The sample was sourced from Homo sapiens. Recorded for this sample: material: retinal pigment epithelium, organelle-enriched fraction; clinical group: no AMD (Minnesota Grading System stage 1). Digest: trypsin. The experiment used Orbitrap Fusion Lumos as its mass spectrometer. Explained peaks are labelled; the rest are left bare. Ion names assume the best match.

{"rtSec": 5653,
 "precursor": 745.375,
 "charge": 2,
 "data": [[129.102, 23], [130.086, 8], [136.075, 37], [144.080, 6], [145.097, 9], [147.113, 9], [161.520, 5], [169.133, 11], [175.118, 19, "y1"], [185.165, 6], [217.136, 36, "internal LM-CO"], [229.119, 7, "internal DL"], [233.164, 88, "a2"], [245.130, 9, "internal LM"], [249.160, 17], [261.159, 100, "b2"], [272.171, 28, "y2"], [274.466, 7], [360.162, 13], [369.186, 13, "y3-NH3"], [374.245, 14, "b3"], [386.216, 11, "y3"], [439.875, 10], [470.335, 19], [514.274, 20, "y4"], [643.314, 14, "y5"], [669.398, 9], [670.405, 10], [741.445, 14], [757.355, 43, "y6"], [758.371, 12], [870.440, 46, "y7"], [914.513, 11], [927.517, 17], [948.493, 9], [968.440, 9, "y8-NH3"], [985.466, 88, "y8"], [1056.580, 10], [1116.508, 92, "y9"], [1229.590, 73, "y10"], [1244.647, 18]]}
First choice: IFLMDLNEQNPR
Reliability: 0.99
Modified residues: none
Theoretical neutral mass: 1488.7395 Da
Intensity explained: 71%
Bonds covered: 10 of 11
Protein: Serum paraoxonase/lactonase 3 (PON3, Q15166)
Organism: Homo sapiens
Observed mass: 1488.735 Da
Order not fixed by the main ion series: I1-F2